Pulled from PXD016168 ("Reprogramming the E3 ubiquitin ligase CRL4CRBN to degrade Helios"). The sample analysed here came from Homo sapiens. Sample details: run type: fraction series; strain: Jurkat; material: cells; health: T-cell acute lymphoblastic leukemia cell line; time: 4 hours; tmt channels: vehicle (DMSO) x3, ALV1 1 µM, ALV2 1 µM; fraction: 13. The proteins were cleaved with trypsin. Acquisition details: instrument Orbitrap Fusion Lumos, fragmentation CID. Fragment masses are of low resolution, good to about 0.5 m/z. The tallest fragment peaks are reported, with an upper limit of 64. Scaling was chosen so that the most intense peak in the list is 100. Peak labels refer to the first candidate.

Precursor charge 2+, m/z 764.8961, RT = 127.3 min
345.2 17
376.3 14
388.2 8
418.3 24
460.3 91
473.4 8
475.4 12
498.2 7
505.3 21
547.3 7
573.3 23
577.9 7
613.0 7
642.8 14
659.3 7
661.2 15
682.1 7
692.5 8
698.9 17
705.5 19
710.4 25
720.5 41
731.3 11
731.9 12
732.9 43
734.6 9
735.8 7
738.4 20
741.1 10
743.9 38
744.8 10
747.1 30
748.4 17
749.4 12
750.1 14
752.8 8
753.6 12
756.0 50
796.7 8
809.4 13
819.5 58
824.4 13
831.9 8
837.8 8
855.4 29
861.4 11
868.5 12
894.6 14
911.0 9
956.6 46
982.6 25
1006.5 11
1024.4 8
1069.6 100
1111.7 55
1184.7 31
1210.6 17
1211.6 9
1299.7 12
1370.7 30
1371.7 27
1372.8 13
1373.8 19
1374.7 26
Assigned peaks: 345.2 is b_1, 418.3 is y_4, 460.3 is b_2, 547.3 is y_5, 573.3 is b_3, 710.4 is y_6, 720.5 is b_4, 756.0 is prec-H2O(2+), 809.4 is y_7, 819.5 is b_5, 956.6 is y_8, 982.6 is b_6, 1069.6 is y_9, 1111.7 is b_7, 1184.7 is y_10, 1210.6 is b_8, 1211.6 is b_8 M+1
Putative peptide: [TMT6plex]-DDIFVYEVSGR
Estimated confidence: almost certain, 99%
Calculated monoisotopic mass: 1527.7772 Da; Precursor error: +0.3 ppm; Share of listed intensity explained: 48%; Cleavages seen: 8 of 10; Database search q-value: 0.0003; From protein: Ubiquitin carboxyl-terminal hydrolase 11 (USP11, P51784); Residues: 567-577; Measured neutral mass: 1527.778 Da; Residues the ladder does not order: S9-R11